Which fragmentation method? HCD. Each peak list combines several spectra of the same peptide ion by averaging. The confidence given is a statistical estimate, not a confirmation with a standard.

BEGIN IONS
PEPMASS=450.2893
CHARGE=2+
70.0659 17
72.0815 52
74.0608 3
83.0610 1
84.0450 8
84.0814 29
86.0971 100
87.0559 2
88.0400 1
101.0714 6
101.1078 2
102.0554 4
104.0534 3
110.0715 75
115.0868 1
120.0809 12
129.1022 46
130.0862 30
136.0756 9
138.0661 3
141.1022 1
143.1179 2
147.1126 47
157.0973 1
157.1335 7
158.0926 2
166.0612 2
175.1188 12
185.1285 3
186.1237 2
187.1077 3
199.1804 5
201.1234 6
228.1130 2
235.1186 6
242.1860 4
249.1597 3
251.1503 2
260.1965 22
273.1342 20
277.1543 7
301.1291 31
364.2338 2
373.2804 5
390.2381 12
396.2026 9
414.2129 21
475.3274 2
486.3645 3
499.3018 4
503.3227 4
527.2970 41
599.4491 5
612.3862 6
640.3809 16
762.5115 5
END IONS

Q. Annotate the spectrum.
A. 147.1126 y1 +K; 260.1965 y2 +L; 373.2804 y3 +I; 486.3645 y4 +L; 599.4491 y5 +I; 762.5115 y6 +Y; 301.1291 b2 +HY; 414.2129 b3 +I; 527.2970 b4 +L; 640.3809 b5 +I; 129.1022 y1-H2O; 130.0862 y1-NH3; 242.1860 y2-H2O; 396.2026 b3-H2O; 273.1342 a2; 499.3018 a4; 612.3862 a5; 249.1597 int(YI-CO); 277.1543 int(YI); 390.2381 int(YIL); 503.3227 int(YILI); 84.0814 Imm-K-NH3; 86.0971 Imm-L/I; 101.1078 Imm-K; 110.0715 Imm-H; 136.0756 Imm-Y

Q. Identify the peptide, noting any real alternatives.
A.
1. HYILILK [99%]